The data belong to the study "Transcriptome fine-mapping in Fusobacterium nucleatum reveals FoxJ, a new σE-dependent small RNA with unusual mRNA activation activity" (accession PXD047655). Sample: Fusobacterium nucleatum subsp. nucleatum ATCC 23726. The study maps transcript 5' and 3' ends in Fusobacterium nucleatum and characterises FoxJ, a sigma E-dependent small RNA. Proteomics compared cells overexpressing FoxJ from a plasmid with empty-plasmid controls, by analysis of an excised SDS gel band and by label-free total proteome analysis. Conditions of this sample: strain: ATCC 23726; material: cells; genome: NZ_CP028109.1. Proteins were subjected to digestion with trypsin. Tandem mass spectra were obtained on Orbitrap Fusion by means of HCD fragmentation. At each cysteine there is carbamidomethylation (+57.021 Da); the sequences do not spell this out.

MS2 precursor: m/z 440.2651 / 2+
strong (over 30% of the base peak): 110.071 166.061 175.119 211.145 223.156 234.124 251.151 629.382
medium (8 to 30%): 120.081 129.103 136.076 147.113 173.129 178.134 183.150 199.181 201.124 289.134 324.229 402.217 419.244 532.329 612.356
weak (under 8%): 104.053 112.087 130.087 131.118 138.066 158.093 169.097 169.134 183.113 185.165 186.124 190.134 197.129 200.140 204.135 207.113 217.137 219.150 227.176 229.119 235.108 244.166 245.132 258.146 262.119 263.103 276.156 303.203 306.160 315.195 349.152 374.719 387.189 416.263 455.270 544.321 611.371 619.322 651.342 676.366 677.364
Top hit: LHPLLMR [99%]
Error: -0.4 ppm; Explained intensity: 57%; Bond coverage: 5 of 6; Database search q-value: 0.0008; Source protein: ATPase AAA-type core domain-containing protein (HMPREF0397_1131, D5RD46); Residues the ladder does not order: L1-H2
Fragment annotation:
m/z 175.119: y1
m/z 306.160: y2
m/z 419.244: y3
m/z 532.329: y4
m/z 629.382: y5
m/z 315.195: y5^2+
m/z 251.151: b2
m/z 158.093: y1-NH3
m/z 289.134: y2-NH3
m/z 402.217: y3-NH3
m/z 612.356: y5-NH3
m/z 223.156: a2
m/z 183.150: int. PL-CO
m/z 199.181: int. LL-CO
m/z 211.145: int. PL
m/z 217.137: int. LM-CO
m/z 227.176: int. LL
m/z 245.132: int. LM
m/z 324.229: int. PLL
m/z 455.270: int. PLLM
m/z 104.053: M immonium
m/z 110.071: H immonium
m/z 112.087: R-NH3 immonium